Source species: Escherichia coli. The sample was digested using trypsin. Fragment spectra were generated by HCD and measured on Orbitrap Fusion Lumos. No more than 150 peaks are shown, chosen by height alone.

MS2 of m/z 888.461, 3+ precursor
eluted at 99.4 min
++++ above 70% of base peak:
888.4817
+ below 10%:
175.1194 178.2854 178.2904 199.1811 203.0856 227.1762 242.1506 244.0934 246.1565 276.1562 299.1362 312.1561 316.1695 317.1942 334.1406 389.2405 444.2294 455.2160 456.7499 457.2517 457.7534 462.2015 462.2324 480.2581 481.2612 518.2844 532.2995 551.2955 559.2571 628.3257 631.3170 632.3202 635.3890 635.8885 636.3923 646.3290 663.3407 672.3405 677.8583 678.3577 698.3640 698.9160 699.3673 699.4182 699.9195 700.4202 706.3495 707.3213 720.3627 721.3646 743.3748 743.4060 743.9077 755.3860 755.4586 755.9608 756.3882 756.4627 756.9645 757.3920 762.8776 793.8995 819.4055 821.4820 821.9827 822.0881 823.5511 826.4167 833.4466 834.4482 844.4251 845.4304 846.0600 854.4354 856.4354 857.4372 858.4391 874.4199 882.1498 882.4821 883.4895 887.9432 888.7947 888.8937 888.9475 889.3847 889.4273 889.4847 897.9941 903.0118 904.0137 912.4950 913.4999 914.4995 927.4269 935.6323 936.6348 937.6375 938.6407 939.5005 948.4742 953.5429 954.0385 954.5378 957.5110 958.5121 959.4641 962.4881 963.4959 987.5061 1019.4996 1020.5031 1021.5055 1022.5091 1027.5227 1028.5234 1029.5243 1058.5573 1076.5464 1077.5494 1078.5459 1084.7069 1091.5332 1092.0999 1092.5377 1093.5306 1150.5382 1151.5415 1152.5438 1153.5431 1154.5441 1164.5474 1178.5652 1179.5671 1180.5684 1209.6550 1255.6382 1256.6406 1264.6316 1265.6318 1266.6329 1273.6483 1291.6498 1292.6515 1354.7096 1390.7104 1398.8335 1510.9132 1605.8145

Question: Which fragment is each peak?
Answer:
y2 +EK	276.16
y3 +L	389.24
y4 +E(me)	532.30
y5 +M	663.34
y6 +G	720.36
y7 +I	833.45
y8 +E	962.49
y9 +E	1091.53
y10 +S	1178.57
y11 +I	1291.65
y11++	646.33
y12 +V	1390.71
y15 +GGT	1605.81
b2 +AM	203.09
b3 +L	316.17
b4 +Q	444.23
b5 +D	559.26
b6 +I	672.34
b7 +A	743.37
b8 +T	844.43
b9 +L	957.51
b10 +T	1058.56
b13 +GGT	1273.65
y19-H2O++	987.51
b8-H2O	826.42
b9-H2O	939.50
b13-H2O	1255.64
b14-H2O	1354.71
y6 13C	721.36
y7 13C	834.45
b8 13C	845.43
b9 13C	958.51
y8 13C	963.50
y9 13C	1092.54
y10 13C	1179.57
y10 13C2	1180.57
b13-H2O 13C	1256.64
y11 13C	1292.65

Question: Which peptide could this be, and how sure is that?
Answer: AMLQDIATLTGGTVISEEIGME(me)LEK [fairly confident, 90%]